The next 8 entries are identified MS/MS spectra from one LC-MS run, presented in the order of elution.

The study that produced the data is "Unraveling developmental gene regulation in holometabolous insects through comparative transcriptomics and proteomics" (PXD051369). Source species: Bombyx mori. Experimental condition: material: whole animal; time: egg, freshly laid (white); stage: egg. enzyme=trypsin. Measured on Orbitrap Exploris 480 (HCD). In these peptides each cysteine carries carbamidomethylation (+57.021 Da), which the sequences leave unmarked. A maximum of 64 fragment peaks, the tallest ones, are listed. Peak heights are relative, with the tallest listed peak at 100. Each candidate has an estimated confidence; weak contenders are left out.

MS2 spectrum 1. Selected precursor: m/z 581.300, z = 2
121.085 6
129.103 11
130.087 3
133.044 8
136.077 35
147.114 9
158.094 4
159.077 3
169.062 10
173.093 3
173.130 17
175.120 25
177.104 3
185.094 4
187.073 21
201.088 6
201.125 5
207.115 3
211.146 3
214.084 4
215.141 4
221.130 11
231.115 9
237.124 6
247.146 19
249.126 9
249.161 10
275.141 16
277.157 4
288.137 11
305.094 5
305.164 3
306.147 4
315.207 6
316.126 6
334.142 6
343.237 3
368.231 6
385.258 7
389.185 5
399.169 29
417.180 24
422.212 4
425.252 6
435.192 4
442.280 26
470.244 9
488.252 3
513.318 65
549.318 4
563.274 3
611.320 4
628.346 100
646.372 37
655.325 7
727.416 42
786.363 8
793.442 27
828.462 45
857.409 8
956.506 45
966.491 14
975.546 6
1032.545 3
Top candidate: EGFTVDAGPLR (0.99)
Modifications: none | Elemental formula: C51H80N14O17 | Bonds covered: 9 of 10
Fragment annotation:
121.085 6 (none)
129.103 11 (none)
130.087 3 (none)
133.044 8 (none)
136.077 35 (none)
147.114 9 (none)
158.094 4 (y1-NH3)
159.077 3 (a2)
169.062 10 (b2-H2O)
173.093 3 (none)
173.130 17 (int(TV-CO))
175.120 25 (y1)
177.104 3 (none)
185.094 4 (none)
187.073 21 (b2)
201.088 6 (none)
201.125 5 (int(TV))
207.115 3 (none)
211.146 3 (int(PL))
214.084 4 (none)
215.141 4 (none)
221.130 11 (int(FT-CO))
231.115 9 (int(FT-H2O))
237.124 6 (none)
247.146 19 (none)
249.126 9 (int(FT))
249.161 10 (none)
275.141 16 (none)
277.157 4 (none)
288.137 11 (none)
305.094 5 (none)
305.164 3 (none)
306.147 4 (a3)
315.207 6 (none)
316.126 6 (none)
334.142 6 (b3)
343.237 3 (none)
368.231 6 (y3-NH3)
385.258 7 (y3)
389.185 5 (none)
399.169 29 (none)
417.180 24 (b4-H2O)
422.212 4 (none)
425.252 6 (y4-NH3)
435.192 4 (b4)
442.280 26 (y4)
470.244 9 (none)
488.252 3 (none)
513.318 65 (y5)
549.318 4 (none)
563.274 3 (none)
611.320 4 (y6-NH3)
628.346 100 (y6)
646.372 37 (none)
655.325 7 (none)
727.416 42 (y7)
786.363 8 (none)
793.442 27 (none)
828.462 45 (y8)
857.409 8 (none)
956.506 45 (none)
966.491 14 (none)
975.546 6 (none)
1032.545 3 (y10)

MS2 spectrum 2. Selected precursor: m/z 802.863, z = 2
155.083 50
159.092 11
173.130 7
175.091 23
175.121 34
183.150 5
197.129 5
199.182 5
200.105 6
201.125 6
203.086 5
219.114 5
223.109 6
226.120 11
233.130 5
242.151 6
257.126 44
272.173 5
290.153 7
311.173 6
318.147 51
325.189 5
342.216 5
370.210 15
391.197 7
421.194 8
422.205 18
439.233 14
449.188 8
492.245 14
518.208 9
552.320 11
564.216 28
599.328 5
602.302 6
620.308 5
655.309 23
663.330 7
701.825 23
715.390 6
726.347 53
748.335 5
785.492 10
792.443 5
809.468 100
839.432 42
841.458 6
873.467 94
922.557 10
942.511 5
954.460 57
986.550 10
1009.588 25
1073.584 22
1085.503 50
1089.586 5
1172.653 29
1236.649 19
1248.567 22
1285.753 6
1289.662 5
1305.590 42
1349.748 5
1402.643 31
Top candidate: AMPGYMDIAYTSER (0.99)
Modifications: none | Elemental formula: C69H105N17O23S2 | Bonds covered: 11 of 13
Fragment annotation:
155.083 50 (none)
159.092 11 (none)
173.130 7 (none)
175.091 23 (a2)
175.121 34 (y1)
183.150 5 (none)
197.129 5 (none)
199.182 5 (none)
200.105 6 (none)
201.125 6 (none)
203.086 5 (b2)
219.114 5 (none)
223.109 6 (none)
226.120 11 (none)
233.130 5 (none)
242.151 6 (none)
257.126 44 (none)
272.173 5 (none)
290.153 7 (none)
311.173 6 (none)
318.147 51 (int(PGY))
325.189 5 (none)
342.216 5 (none)
370.210 15 (none)
391.197 7 (y3)
421.194 8 (none)
422.205 18 (none)
439.233 14 (none)
449.188 8 (int(MPGY))
492.245 14 (y4)
518.208 9 (none)
552.320 11 (none)
564.216 28 (int(PGYMD))
599.328 5 (none)
602.302 6 (none)
620.308 5 (none)
655.309 23 (y5)
663.330 7 (none)
701.825 23 (y12++)
715.390 6 (none)
726.347 53 (y6)
748.335 5 (none)
785.492 10 (none)
792.443 5 (none)
809.468 100 (none)
839.432 42 (y7)
841.458 6 (none)
873.467 94 (none)
922.557 10 (none)
942.511 5 (none)
954.460 57 (y8)
986.550 10 (none)
1009.588 25 (none)
1073.584 22 (none)
1085.503 50 (y9)
1089.586 5 (none)
1172.653 29 (none)
1236.649 19 (none)
1248.567 22 (y10)
1285.753 6 (none)
1289.662 5 (none)
1305.590 42 (y11)
1349.748 5 (none)
1402.643 31 (y12)
Another precursor seems to contribute: GAQIYSIPIGGM(+15.99)VQR/2 at m/z 803.43, with 257.126 -> b3, 370.210 -> b4, 620.308 -> b6, 663.330 -> y6, 873.467 -> y8, 986.550 -> y9, 1073.584 -> y10, 1236.649 -> y11

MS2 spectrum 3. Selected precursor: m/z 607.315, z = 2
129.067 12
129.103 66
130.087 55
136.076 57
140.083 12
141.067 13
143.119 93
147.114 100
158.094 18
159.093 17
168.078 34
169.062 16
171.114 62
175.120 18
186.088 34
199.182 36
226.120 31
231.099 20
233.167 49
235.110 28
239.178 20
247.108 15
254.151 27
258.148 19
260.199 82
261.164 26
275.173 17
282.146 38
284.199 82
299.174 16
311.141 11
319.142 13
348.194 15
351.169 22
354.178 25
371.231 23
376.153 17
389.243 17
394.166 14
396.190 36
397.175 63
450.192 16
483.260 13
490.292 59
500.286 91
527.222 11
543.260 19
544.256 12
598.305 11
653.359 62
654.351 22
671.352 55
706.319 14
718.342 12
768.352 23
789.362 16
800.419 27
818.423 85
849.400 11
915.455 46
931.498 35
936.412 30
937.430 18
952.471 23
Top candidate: QGLDFYTELK (0.90)
Modifications: none | Elemental formula: C56H84N12O18 | Bonds covered: 8 of 9
Fragment annotation:
129.067 12 (none)
129.103 66 (y1-H2O)
130.087 55 (y1-NH3)
136.076 57 (imm(Y))
140.083 12 (none)
141.067 13 (none)
143.119 93 (int(GL-CO))
147.114 100 (y1)
158.094 18 (a2)
159.093 17 (none)
168.078 34 (b2-H2O)
169.062 16 (b2-NH3)
171.114 62 (int(GL))
175.120 18 (none)
186.088 34 (b2)
199.182 36 (none)
226.120 31 (none)
231.099 20 (int(TE))
233.167 49 (none)
235.110 28 (none)
239.178 20 (none)
247.108 15 (none)
254.151 27 (none)
258.148 19 (none)
260.199 82 (y2)
261.164 26 (none)
275.173 17 (none)
282.146 38 (b3-NH3)
284.199 82 (none)
299.174 16 (b3)
311.141 11 (int(FY))
319.142 13 (none)
348.194 15 (none)
351.169 22 (none)
354.178 25 (none)
371.231 23 (y3-H2O)
376.153 17 (int(YTE-H2O))
389.243 17 (y3)
394.166 14 (int(YTE))
396.190 36 (b4-H2O)
397.175 63 (b4-NH3)
450.192 16 (none)
483.260 13 (none)
490.292 59 (y4)
500.286 91 (none)
527.222 11 (int(DFYT))
543.260 19 (b5-H2O)
544.256 12 (none)
598.305 11 (p-H2O++)
653.359 62 (y5)
654.351 22 (none)
671.352 55 (none)
706.319 14 (b6-H2O)
718.342 12 (none)
768.352 23 (none)
789.362 16 (none)
800.419 27 (y6)
818.423 85 (none)
849.400 11 (none)
915.455 46 (y7)
931.498 35 (none)
936.412 30 (b8-H2O)
937.430 18 (none)
952.471 23 (none)

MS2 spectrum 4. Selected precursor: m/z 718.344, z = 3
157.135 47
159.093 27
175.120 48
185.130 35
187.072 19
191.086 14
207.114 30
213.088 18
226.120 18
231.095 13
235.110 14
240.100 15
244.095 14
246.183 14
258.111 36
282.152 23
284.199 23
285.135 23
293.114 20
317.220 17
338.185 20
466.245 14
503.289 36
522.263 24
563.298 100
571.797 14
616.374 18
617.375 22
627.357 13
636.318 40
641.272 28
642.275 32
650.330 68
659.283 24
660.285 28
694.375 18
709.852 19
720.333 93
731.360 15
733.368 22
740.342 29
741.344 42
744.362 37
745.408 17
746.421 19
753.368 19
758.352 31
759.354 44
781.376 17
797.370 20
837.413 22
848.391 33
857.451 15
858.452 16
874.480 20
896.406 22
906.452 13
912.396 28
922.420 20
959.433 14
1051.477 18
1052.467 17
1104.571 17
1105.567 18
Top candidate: HFDTASVYETEQEIGEAVK (0.90)
Modifications: none | Elemental formula: C94H141N23O35 | Bonds covered: 8 of 18 | Protein's organism: Bombyx mori
Fragment annotation:
157.135 47 (none)
159.093 27 (none)
175.120 48 (none)
185.130 35 (none)
187.072 19 (none)
191.086 14 (none)
207.114 30 (none)
213.088 18 (none)
226.120 18 (none)
231.095 13 (none)
235.110 14 (none)
240.100 15 (none)
244.095 14 (none)
246.183 14 (y2)
258.111 36 (none)
282.152 23 (none)
284.199 23 (none)
285.135 23 (b2)
293.114 20 (none)
317.220 17 (y3)
338.185 20 (none)
466.245 14 (none)
503.289 36 (y5)
522.263 24 (none)
563.298 100 (none)
571.797 14 (none)
616.374 18 (y6)
617.375 22 (none)
627.357 13 (none)
636.318 40 (none)
641.272 28 (b6-H2O)
642.275 32 (none)
650.330 68 (none)
659.283 24 (b6)
660.285 28 (none)
694.375 18 (none)
709.852 19 (none)
720.333 93 (none)
731.360 15 (none)
733.368 22 (none)
740.342 29 (b7-H2O)
741.344 42 (none)
744.362 37 (none)
745.408 17 (y7)
746.421 19 (none)
753.368 19 (none)
758.352 31 (b7)
759.354 44 (none)
781.376 17 (none)
797.370 20 (none)
837.413 22 (none)
848.391 33 (none)
857.451 15 (none)
858.452 16 (none)
874.480 20 (none)
896.406 22 (none)
906.452 13 (none)
912.396 28 (none)
922.420 20 (none)
959.433 14 (none)
1051.477 18 (none)
1052.467 17 (none)
1104.571 17 (none)
1105.567 18 (none)

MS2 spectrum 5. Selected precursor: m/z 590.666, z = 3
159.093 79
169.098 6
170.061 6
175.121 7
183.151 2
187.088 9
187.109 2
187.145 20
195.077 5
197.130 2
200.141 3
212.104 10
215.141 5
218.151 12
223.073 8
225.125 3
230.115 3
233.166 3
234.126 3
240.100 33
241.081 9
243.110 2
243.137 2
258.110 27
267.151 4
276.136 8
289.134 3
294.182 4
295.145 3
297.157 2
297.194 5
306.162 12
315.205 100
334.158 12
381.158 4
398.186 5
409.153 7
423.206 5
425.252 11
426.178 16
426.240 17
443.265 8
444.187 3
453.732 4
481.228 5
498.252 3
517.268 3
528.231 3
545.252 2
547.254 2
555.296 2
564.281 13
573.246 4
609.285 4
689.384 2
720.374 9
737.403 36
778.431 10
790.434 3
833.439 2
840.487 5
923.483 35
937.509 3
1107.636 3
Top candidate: TICVRPLPIGVPYER (0.90)
Modifications: only the fixed ones | Elemental formula: C80H132N22O21S | Bonds covered: 6 of 14
Fragment annotation:
159.093 79 (none)
169.098 6 (none)
170.061 6 (none)
175.121 7 (y1)
183.151 2 (none)
187.088 9 (none)
187.109 2 (none)
187.145 20 (a2)
195.077 5 (none)
197.130 2 (b2-H2O)
200.141 3 (none)
212.104 10 (none)
215.141 5 (b2)
218.151 12 (none)
223.073 8 (none)
225.125 3 (none)
230.115 3 (none)
233.166 3 (none)
234.126 3 (none)
240.100 33 (none)
241.081 9 (none)
243.110 2 (none)
243.137 2 (none)
258.110 27 (none)
267.151 4 (none)
276.136 8 (none)
289.134 3 (none)
294.182 4 (none)
295.145 3 (none)
297.157 2 (none)
297.194 5 (none)
306.162 12 (none)
315.205 100 (none)
334.158 12 (none)
381.158 4 (none)
398.186 5 (none)
409.153 7 (none)
423.206 5 (none)
425.252 11 (none)
426.178 16 (none)
426.240 17 (none)
443.265 8 (none)
444.187 3 (none)
453.732 4 (none)
481.228 5 (none)
498.252 3 (none)
517.268 3 (none)
528.231 3 (none)
545.252 2 (none)
547.254 2 (y4-NH3)
555.296 2 (none)
564.281 13 (y4)
573.246 4 (none)
609.285 4 (none)
689.384 2 (none)
720.374 9 (y6)
737.403 36 (none)
778.431 10 (y13++)
790.434 3 (none)
833.439 2 (none)
840.487 5 (b7)
923.483 35 (none)
937.509 3 (none)
1107.636 3 (b10)

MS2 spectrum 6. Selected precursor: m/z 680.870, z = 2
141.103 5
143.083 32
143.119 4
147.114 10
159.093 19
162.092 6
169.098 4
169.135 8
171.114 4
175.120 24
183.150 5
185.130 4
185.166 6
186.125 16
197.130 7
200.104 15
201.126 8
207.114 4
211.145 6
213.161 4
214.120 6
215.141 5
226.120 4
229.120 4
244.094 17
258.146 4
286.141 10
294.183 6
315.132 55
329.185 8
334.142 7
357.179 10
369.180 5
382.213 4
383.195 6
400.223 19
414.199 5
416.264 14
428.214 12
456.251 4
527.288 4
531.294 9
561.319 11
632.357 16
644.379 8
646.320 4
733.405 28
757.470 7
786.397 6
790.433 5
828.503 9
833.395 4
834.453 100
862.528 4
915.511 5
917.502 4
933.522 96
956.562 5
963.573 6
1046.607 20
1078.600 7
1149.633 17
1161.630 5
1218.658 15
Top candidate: AAGDIVTTASWLR (0.99)
Modifications: none | Elemental formula: C60H97N17O19 | Bonds covered: 9 of 12
Fragment annotation:
141.103 5 (none)
143.083 32 (b2)
143.119 4 (none)
147.114 10 (none)
159.093 19 (imm(W))
162.092 6 (none)
169.098 4 (none)
169.135 8 (none)
171.114 4 (none)
175.120 24 (y1)
183.150 5 (none)
185.130 4 (none)
185.166 6 (int(IV-CO))
186.125 16 (none)
197.130 7 (none)
200.104 15 (b3)
201.126 8 (int(VT))
207.114 4 (none)
211.145 6 (none)
213.161 4 (int(IV))
214.120 6 (none)
215.141 5 (none)
226.120 4 (none)
229.120 4 (int(DI))
244.094 17 (int(AGD))
258.146 4 (none)
286.141 10 (int(GDI))
294.183 6 (none)
315.132 55 (b4)
329.185 8 (none)
334.142 7 (none)
357.179 10 (int(AGDI))
369.180 5 (none)
382.213 4 (none)
383.195 6 (none)
400.223 19 (a5)
414.199 5 (none)
416.264 14 (none)
428.214 12 (b5)
456.251 4 (none)
527.288 4 (b6)
531.294 9 (none)
561.319 11 (y4)
632.357 16 (y5)
644.379 8 (none)
646.320 4 (none)
733.405 28 (y6)
757.470 7 (none)
786.397 6 (none)
790.433 5 (none)
828.503 9 (none)
833.395 4 (none)
834.453 100 (y7)
862.528 4 (none)
915.511 5 (y8-H2O)
917.502 4 (none)
933.522 96 (y8)
956.562 5 (none)
963.573 6 (none)
1046.607 20 (y9)
1078.600 7 (none)
1149.633 17 (none)
1161.630 5 (y10)
1218.658 15 (y11)

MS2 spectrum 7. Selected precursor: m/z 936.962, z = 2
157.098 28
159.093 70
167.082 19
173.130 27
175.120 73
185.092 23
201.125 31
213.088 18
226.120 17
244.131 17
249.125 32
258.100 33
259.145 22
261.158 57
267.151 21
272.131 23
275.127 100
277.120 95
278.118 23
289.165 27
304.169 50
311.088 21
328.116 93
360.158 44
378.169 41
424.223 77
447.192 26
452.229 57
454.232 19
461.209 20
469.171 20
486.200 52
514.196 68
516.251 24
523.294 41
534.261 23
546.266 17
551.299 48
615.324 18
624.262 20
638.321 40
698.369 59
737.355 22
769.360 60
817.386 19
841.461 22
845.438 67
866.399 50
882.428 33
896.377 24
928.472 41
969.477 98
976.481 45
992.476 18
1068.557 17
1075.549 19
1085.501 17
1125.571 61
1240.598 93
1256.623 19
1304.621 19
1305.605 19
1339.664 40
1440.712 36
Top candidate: GVFETVDGVSIMDVYNK (0.99)
Modifications: none | Elemental formula: C83H129N19O28S | Bonds covered: 13 of 16 | Protein's organism: Bombyx mori
Fragment annotation:
157.098 28 (b2)
159.093 70 (none)
167.082 19 (none)
173.130 27 (none)
175.120 73 (none)
185.092 23 (none)
201.125 31 (none)
213.088 18 (none)
226.120 17 (none)
244.131 17 (y2-NH3)
249.125 32 (none)
258.100 33 (none)
259.145 22 (none)
261.158 57 (y2)
267.151 21 (none)
272.131 23 (none)
275.127 100 (none)
277.120 95 (none)
278.118 23 (none)
289.165 27 (none)
304.169 50 (b3)
311.088 21 (none)
328.116 93 (none)
360.158 44 (int(FET-H2O))
378.169 41 (int(FET))
424.223 77 (y3)
447.192 26 (int(SIMD))
452.229 57 (none)
454.232 19 (none)
461.209 20 (none)
469.171 20 (none)
486.200 52 (none)
514.196 68 (none)
516.251 24 (b5-H2O)
523.294 41 (y4)
534.261 23 (b5)
546.266 17 (none)
551.299 48 (none)
615.324 18 (b6-H2O)
624.262 20 (none)
638.321 40 (y5)
698.369 59 (none)
737.355 22 (none)
769.360 60 (y6)
817.386 19 (none)
841.461 22 (none)
845.438 67 (none)
866.399 50 (none)
882.428 33 (none)
896.377 24 (none)
928.472 41 (none)
969.477 98 (y8)
976.481 45 (none)
992.476 18 (none)
1068.557 17 (y9)
1075.549 19 (none)
1085.501 17 (none)
1125.571 61 (y10)
1240.598 93 (y11)
1256.623 19 (none)
1304.621 19 (none)
1305.605 19 (none)
1339.664 40 (y12)
1440.712 36 (y13)

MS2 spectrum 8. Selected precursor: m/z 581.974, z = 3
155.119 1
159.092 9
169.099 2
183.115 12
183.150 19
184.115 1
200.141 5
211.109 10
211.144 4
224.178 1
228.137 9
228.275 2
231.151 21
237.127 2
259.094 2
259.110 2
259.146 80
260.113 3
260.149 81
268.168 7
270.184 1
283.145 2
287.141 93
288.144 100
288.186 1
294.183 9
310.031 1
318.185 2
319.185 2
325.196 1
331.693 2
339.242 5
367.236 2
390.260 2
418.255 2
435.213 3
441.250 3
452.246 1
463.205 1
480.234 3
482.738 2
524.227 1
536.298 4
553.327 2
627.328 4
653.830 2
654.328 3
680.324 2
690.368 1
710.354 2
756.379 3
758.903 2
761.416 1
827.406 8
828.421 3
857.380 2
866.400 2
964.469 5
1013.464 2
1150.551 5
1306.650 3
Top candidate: LNPIGVWHAEWFFK (0.90)
Modifications: none | Elemental formula: C88H118N20O18 | Bonds covered: 10 of 13 | Protein's organism: Bombyx mori
Fragment annotation:
155.119 1 (none)
159.092 9 (imm(W))
169.099 2 (none)
183.115 12 (none)
183.150 19 (none)
184.115 1 (none)
200.141 5 (a2)
211.109 10 (b2-NH3)
211.144 4 (none)
224.178 1 (none)
228.137 9 (b2)
228.275 2 (none)
231.151 21 (none)
237.127 2 (none)
259.094 2 (none)
259.110 2 (none)
259.146 80 (none)
260.113 3 (none)
260.149 81 (none)
268.168 7 (none)
270.184 1 (none)
283.145 2 (none)
287.141 93 (none)
288.144 100 (none)
288.186 1 (none)
294.183 9 (y2)
310.031 1 (none)
318.185 2 (none)
319.185 2 (none)
325.196 1 (none)
331.693 2 (none)
339.242 5 (none)
367.236 2 (none)
390.260 2 (none)
418.255 2 (none)
435.213 3 (none)
441.250 3 (y3)
452.246 1 (none)
463.205 1 (none)
480.234 3 (none)
482.738 2 (y7++)
524.227 1 (none)
536.298 4 (none)
553.327 2 (none)
627.328 4 (y4)
653.830 2 (y10++)
654.328 3 (none)
680.324 2 (none)
690.368 1 (none)
710.354 2 (y11++)
756.379 3 (y5)
758.903 2 (y12++)
761.416 1 (none)
827.406 8 (y6)
828.421 3 (none)
857.380 2 (none)
866.400 2 (none)
964.469 5 (y7)
1013.464 2 (none)
1150.551 5 (y8)
1306.650 3 (y10)